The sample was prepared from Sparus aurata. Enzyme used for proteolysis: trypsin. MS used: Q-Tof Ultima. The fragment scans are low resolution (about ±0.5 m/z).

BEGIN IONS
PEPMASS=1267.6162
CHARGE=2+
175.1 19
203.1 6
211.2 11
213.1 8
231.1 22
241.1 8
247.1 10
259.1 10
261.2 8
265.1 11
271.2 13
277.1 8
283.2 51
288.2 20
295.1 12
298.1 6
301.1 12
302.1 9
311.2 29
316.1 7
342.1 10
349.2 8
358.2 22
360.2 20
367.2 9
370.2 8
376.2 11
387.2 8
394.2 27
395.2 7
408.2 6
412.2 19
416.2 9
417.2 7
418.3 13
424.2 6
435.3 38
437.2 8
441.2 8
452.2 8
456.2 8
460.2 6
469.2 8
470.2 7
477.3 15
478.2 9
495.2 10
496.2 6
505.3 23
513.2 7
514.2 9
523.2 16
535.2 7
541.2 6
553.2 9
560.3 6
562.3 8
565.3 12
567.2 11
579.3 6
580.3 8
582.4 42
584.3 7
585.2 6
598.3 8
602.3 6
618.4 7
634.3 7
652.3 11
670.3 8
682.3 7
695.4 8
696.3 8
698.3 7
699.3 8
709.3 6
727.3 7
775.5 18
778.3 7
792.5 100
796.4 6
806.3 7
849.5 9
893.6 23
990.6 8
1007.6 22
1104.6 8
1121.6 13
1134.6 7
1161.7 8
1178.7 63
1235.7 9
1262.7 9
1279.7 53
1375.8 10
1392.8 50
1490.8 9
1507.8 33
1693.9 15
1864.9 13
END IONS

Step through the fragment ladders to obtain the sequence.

Precursor neutral mass is 2533.218 Da (m/z 1267.6162, charge state 2+).

y fragments, read from the C-terminus, starting with one water and one proton (19.018):
y1 175.1: +156.1 = R
y2 288.2: +113.1 = L/I
y3 435.3: +147.1 = F
y4 582.4: +147.1 = F
y5 695.4: +113.0 = L/I
y6 792.5: +97.1 = P
y7 893.6: +101.1 = T
y8 1007.6: +114.0 = N
y9 1121.6: +114.0 = N
y10 1178.7: +57.1 = G
y11 1279.7: +101.0 = T
y12 1392.8: +113.1 = L/I
y13 1507.8: +115.0 = D
y14 1693.9: +186.1 = W
y16 1864.9: +171.0 = a gap that could be G + N
Final y -> MH+: 669.3 = a gap (residues unknown)

b series, reading in from the N-terminus, initial value a proton (1.007):
b2 311.2: +310.2 = a gap that could be F + Y, or M(+15.99) + Y
b3 412.2: +101.0 = T
b4 541.2: +129.0 = E
b5 670.3: +129.1 = E
b6 727.3: +57.0 = G

Given the precursor mass, the b ion at 727.3 and the y ion at 1693.9 break bonds that are 114.0 apart: N

The steps fix (310.2 Da)TEEGNWDLTGNNTPLFFLR, where a mass stands for residues that they leave open. L = Leu or Ile.

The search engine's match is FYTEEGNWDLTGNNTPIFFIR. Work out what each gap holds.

310.2 Da is FY, whose residues add up to 310.132.
Total: 2533.191 Da calculated, 2533.218 Da from the precursor.

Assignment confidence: 99%
Ions assigned:
175.1 y1
271.2 y2-NH3
283.2 a2
288.2 y2
311.2 b2
394.2 b3-H2O
412.2 b3
418.3 y3-NH3
435.3 y3
513.2 a4
523.2 b4-H2O
541.2 b4
565.3 y4-NH3
582.4 y4
652.3 b5-H2O
670.3 b5
695.4 y5
699.3 a6
709.3 b6-H2O
727.3 b6
775.5 y6-NH3
792.5 y6
893.6 y7
990.6 y8-NH3
1007.6 y8
1104.6 y9-NH3
1121.6 y9
1161.7 y10-NH3
1178.7 y10
1262.7 y11-NH3
1279.7 y11
1375.8 y12-NH3
1392.8 y12
1490.8 y13-NH3
1507.8 y13
1693.9 y14
1864.9 y16